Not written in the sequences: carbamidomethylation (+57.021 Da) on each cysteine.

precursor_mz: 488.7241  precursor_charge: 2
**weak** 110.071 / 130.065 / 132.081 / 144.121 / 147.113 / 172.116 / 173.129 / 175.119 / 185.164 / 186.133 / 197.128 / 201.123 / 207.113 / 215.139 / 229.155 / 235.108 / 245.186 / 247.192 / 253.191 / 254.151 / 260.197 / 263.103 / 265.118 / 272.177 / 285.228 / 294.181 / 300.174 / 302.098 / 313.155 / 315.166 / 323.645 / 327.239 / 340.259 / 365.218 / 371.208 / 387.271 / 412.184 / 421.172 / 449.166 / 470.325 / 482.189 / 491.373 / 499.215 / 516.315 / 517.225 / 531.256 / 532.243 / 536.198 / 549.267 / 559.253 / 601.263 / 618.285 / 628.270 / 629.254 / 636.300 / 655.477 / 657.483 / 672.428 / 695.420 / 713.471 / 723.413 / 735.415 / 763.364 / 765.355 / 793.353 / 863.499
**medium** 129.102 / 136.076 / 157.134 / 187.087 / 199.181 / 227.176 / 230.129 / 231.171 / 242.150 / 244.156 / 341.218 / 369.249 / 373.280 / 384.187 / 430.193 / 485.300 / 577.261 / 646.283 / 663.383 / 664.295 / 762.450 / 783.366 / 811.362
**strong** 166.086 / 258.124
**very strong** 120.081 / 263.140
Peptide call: KGEDFSFF [very strong, 98%]
Molecular formula: C47H61N9O14
Mass error: -0.2 ppm
Share of listed intensity explained: 35%
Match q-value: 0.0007
Order taken from the database: K1-E3
Matched peaks: 120.08 F immonium; 166.09 y1; 302.10 internal-GED; 313.16 y2; 315.17 b3; 323.65 b6-H2O 2+; 412.18 b4-H2O; 430.19 b4; 449.17 internal-GEDF; 549.27 a5; 559.25 b5-H2O; 577.26 b5; 636.30 a6; 646.28 b6-H2O; 664.30 b6; 783.37 a7; 793.35 b7-H2O; 811.36 b7

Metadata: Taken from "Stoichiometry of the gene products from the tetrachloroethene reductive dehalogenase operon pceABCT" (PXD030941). Enzymatic digestion was performed using trypsin. Data acquired on Orbitrap Exploris 480.